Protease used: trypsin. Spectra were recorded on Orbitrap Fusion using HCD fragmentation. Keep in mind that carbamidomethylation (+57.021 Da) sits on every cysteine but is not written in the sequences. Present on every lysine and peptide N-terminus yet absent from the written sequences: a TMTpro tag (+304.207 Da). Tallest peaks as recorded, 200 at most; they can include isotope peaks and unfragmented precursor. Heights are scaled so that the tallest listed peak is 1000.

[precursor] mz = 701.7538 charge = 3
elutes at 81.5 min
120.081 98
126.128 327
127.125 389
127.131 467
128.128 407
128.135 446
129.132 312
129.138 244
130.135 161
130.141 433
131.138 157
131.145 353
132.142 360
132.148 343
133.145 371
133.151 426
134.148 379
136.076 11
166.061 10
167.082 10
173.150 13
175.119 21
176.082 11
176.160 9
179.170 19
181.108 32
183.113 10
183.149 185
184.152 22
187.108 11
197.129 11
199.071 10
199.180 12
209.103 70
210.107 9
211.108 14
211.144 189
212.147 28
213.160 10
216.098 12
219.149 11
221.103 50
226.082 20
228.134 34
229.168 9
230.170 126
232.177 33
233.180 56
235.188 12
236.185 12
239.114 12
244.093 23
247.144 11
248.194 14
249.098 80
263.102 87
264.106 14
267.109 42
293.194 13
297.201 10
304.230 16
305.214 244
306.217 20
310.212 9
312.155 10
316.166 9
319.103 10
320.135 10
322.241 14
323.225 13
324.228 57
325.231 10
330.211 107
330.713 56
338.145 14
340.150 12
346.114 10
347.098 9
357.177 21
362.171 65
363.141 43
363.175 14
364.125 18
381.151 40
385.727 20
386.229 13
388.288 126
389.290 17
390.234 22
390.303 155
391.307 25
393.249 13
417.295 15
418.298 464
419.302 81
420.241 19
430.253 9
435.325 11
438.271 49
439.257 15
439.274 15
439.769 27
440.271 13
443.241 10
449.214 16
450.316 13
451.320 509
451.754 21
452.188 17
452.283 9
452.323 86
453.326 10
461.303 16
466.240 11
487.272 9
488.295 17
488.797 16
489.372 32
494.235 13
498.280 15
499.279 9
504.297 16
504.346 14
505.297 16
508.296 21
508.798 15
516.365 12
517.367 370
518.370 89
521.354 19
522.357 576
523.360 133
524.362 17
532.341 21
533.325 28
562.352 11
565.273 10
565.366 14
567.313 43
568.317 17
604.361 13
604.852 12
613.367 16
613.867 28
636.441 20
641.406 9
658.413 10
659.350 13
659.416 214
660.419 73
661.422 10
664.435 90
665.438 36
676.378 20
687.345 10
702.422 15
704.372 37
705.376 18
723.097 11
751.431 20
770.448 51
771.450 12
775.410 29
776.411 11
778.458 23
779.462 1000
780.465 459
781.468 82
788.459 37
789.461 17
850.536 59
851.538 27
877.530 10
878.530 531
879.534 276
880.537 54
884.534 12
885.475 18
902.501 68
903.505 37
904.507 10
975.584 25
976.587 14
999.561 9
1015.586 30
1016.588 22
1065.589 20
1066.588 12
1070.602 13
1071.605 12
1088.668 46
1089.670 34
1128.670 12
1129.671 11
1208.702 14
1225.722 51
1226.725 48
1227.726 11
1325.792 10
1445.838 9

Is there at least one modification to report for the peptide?
The answer is no.

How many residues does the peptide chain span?
13 residues in total.

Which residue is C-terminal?
K, lysine.

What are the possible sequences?
LVFDVPLLNEHAK (secure)

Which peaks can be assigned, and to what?
120.08 immonium F, 126.13 tag reporter, 127.13 tag reporter, 127.13 tag reporter, 128.13 tag reporter, 128.14 tag reporter, 129.13 tag reporter, 129.14 tag reporter, 130.14 tag reporter, 130.14 tag reporter, 131.14 tag reporter, 131.15 tag reporter, 132.14 tag reporter, 132.15 tag reporter, 133.15 tag reporter, 133.15 tag reporter, 134.15 tag reporter, 181.11 int(HA-CO), 183.15 int(PL-CO), 184.15 int(PL-CO) isotope, 197.13 int(VP), 209.10 int(HA), 210.11 int(HA) isotope, 211.14 int(PL), 212.15 int(PL) isotope, 216.10 int(NE-CO), 219.15 int(VF-CO), 226.08 int(NE-H2O), 228.13 int(LN), 239.11 int(EH-CO), 244.09 int(NE), 247.14 int(VF), 249.10 int(EH-H2O), 263.10 int(FD), 264.11 int(FD) isotope, 267.11 int(EH), 305.21 tag ion, 306.22 tag ion isotope, 310.21 int(VPL), 312.16 int(DVP), 320.14 int(EHA-H2O), 324.23 int(PLL), 325.23 int(PLL) isotope, 330.21 y3 2+, 330.71 y3 2+ isotope, 338.15 int(EHA), 357.18 int(LNE), 362.17 int(VFD), 363.14 int(NEH-H2O), 363.18 int(VFD) isotope, 381.15 int(NEH), 385.73 y4-H2O 2+, 386.23 y4-H2O 2+ isotope, 390.30 a1, 391.31 a1 isotope, 418.30 b1, 419.30 b1 isotope, 438.27 int(PLLN), 439.27 int(PLLN) isotope, 443.24 y5-NH3 2+, 451.32 y1, 451.75 y5 2+, 452.19 int(NEHA), 489.37 a2, 494.24 int(LNEH), 504.35 y2-H2O, 508.30 y6 2+, 508.80 y6 2+ isotope, 517.37 b2, 518.37 b2 isotope, 522.36 y2, 523.36 y2 isotope, 524.36 y2 2nd isotope, 567.31 int(PLLNE), 568.32 int(PLLNE) isotope, 604.36 y8-H2O 2+, 604.85 y8-NH3 2+, 613.37 y8 2+, 636.44 a3, 641.41 y3-H2O, 659.42 y3, 660.42 y3 isotope, 661.42 y3 2nd isotope, 664.44 b3, 665.44 b3 isotope, 704.37 int(PLLNEH), 705.38 int(PLLNEH) isotope, 770.45 y4-H2O, 771.45 y4-H2O isotope, 779.46 b4, 780.47 b4 isotope, 781.47 b4 2nd isotope, 788.46 y4, 789.46 y4 isotope, 850.54 a5, 851.54 a5 isotope, 878.53 b5, 879.53 b5 isotope, 880.54 b5 2nd isotope, 885.48 y5-NH3, 902.50 y5, 903.51 y5 isotope, 904.51 y5 2nd isotope, 975.58 b6, 976.59 b6 isotope, 1015.59 y6, 1016.59 y6 isotope, 1088.67 b7, 1089.67 b7 isotope, 1128.67 y7, 1129.67 y7 isotope, 1208.70 y8-NH3, 1225.72 y8, 1226.73 y8 isotope, 1227.73 y8 2nd isotope